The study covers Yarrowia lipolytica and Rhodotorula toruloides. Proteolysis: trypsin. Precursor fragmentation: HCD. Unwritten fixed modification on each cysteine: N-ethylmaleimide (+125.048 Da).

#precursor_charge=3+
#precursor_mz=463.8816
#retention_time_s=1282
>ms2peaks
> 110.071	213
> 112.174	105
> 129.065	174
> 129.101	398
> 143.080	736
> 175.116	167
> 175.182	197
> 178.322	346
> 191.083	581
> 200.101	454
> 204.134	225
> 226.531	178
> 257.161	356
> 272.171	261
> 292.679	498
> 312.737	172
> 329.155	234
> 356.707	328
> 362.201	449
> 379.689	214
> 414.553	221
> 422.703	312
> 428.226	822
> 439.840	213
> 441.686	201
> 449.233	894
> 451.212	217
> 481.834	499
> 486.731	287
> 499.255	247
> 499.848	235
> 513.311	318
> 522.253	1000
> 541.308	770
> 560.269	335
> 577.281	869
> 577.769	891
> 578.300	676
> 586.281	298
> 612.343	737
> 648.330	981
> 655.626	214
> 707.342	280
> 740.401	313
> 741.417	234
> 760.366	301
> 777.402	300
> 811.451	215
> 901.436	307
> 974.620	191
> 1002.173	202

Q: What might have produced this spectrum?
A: SMQAAGHEGAFQR
Estimated confidence: 99%

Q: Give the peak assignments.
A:
110.071,immonium H
175.116,y1
191.083,a2
200.101,internal AAG
422.703,y7^2
451.212,y8^2
486.731,y9^2
522.253,y10^2
577.281,y11-H2O^2
577.769,y11-NH3^2
578.300,y5
586.281,y11^2
707.342,y6
Likely interfering peptide: GRDVIAQAQSGTGK, 3+, precursor 463.25. Ions: y2 204.134, b3 329.155, y4 362.201, y5 449.233, b5 541.308, b6 612.343, y7 648.330, b7 740.401